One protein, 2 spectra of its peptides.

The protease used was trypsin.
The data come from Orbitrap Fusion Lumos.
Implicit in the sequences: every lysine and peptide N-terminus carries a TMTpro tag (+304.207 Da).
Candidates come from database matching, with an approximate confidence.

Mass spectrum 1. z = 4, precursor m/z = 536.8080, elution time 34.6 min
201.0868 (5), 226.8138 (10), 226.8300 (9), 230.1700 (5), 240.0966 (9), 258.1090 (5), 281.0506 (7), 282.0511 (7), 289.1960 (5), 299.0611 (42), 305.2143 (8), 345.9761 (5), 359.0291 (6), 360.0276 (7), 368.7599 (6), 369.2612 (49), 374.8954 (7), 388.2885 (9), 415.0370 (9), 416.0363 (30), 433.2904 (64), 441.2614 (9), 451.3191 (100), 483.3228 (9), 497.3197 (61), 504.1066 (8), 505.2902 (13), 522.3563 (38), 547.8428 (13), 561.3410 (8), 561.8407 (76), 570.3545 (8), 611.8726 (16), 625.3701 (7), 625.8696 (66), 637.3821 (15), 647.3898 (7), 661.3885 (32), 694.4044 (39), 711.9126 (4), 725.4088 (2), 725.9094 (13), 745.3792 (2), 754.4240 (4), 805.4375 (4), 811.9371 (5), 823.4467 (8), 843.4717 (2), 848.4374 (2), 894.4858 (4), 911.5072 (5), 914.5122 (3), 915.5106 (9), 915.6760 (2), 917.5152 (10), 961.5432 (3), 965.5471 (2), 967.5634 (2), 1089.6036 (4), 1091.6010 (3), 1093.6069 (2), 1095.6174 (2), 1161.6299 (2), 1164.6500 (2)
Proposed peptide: KQQEQAEGN[Deamidated]AK (secure, 99%)
Marked peaks:
201.0868 5 internal AE
226.8138 10 unassigned
226.8300 9 unassigned
230.1700 5 unassigned
240.0966 9 internal QE-18
258.1090 5 internal QE
281.0506 7 unassigned
282.0511 7 unassigned
289.1960 5 unassigned
299.0611 42 unassigned
305.2143 8 cleaved tag
345.9761 5 unassigned
359.0291 6 unassigned
360.0276 7 unassigned
368.7599 6 unassigned
369.2612 49 b(1)^2+
374.8954 7 unassigned
388.2885 9 unassigned
415.0370 9 unassigned
416.0363 30 unassigned
433.2904 64 b(2)^2+
441.2614 9 unassigned
451.3191 100 y(1)
483.3228 9 unassigned
497.3197 61 b(3)^2+
504.1066 8 unassigned
505.2902 13 unassigned
522.3563 38 y(2)
547.8428 13 unassigned
561.3410 8 unassigned
561.8407 76 b(4)^2+
570.3545 8 unassigned
611.8726 16 unassigned
625.3701 7 unassigned
625.8696 66 b(5)^2+
637.3821 15 y(3)
647.3898 7 unassigned
661.3885 32 b(6)^2+
694.4044 39 y(4)
711.9126 4 unassigned
725.4088 2 unassigned
725.9094 13 b(7)^2+
745.3792 2 unassigned
754.4240 4 b(8)^2+
805.4375 4 y(5)-18
811.9371 5 b(9)^2+
823.4467 8 y(5)
843.4717 2 unassigned
848.4374 2 unassigned
894.4858 4 y(6)
911.5072 5 unassigned
914.5122 3 unassigned
915.5106 9 unassigned
915.6760 2 unassigned
917.5152 10 unassigned
961.5432 3 unassigned
965.5471 2 unassigned
967.5634 2 unassigned
1089.6036 4 unassigned
1091.6010 3 unassigned
1093.6069 2 unassigned
1095.6174 2 unassigned
1161.6299 2 unassigned
1164.6500 2 unassigned

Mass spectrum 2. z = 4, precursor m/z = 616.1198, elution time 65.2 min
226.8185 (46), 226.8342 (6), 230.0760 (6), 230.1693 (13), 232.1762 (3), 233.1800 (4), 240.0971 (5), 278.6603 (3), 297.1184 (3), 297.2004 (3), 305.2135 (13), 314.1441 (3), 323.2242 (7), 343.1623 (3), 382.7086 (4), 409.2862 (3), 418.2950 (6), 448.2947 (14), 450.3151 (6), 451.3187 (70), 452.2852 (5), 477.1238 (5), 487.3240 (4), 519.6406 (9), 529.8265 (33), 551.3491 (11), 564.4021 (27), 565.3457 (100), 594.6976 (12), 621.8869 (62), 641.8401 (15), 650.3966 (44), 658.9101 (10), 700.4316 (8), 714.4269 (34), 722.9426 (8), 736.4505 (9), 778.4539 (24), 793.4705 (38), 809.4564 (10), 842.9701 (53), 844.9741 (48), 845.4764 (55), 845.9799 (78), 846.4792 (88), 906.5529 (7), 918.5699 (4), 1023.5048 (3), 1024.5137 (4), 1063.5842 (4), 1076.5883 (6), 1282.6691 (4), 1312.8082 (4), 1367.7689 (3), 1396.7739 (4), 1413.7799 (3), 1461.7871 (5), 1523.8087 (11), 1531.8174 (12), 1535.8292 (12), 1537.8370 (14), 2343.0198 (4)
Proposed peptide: KASYAIGQQIGGN[Deamidated]LK (probable, 95%)
Marked peaks:
226.8185 46 unassigned
226.8342 6 unassigned
230.0760 6 internal GGN[Deamidated]
230.1693 13 unassigned
232.1762 3 unassigned
233.1800 4 unassigned
240.0971 5 unassigned
278.6603 3 unassigned
297.1184 3 unassigned
297.2004 3 unassigned
305.2135 13 cleaved tag
314.1441 3 internal GQQ
323.2242 7 unassigned
343.1623 3 internal IGGN[Deamidated]
382.7086 4 unassigned
409.2862 3 unassigned
418.2950 6 unassigned
448.2947 14 b(3)^2+
450.3151 6 unassigned
451.3187 70 y(1)
452.2852 5 unassigned
477.1238 5 unassigned
487.3240 4 unassigned
519.6406 9 unassigned
529.8265 33 b(4)^2+
551.3491 11 unassigned
564.4021 27 y(2)
565.3457 100 b(5)^2+
594.6976 12 unassigned
621.8869 62 b(6)^2+
641.8401 15 unassigned
650.3966 44 b(7)^2+
658.9101 10 unassigned
700.4316 8 unassigned
714.4269 34 b(8)^2+
722.9426 8 unassigned
736.4505 9 y(4)
778.4539 24 b(9)^2+
793.4705 38 y(5)
809.4564 10 unassigned
842.9701 53 unassigned
844.9741 48 unassigned
845.4764 55 unassigned
845.9799 78 unassigned
846.4792 88 unassigned
906.5529 7 y(6)
918.5699 4 unassigned
1023.5048 3 unassigned
1024.5137 4 unassigned
1063.5842 4 unassigned
1076.5883 6 unassigned
1282.6691 4 unassigned
1312.8082 4 unassigned
1367.7689 3 unassigned
1396.7739 4 unassigned
1413.7799 3 unassigned
1461.7871 5 unassigned
1523.8087 11 unassigned
1531.8174 12 unassigned
1535.8292 12 unassigned
1537.8370 14 unassigned
2343.0198 4 unassigned

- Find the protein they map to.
  Peptidyl-prolyl cis-trans isomerase (fkpA, Q6MK44).

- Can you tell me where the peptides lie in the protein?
  KASYAIGQQIGGNLK (32-46), KQQEQAEGNAK (90-100).

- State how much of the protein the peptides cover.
  Coverage 11% (26/231 residues).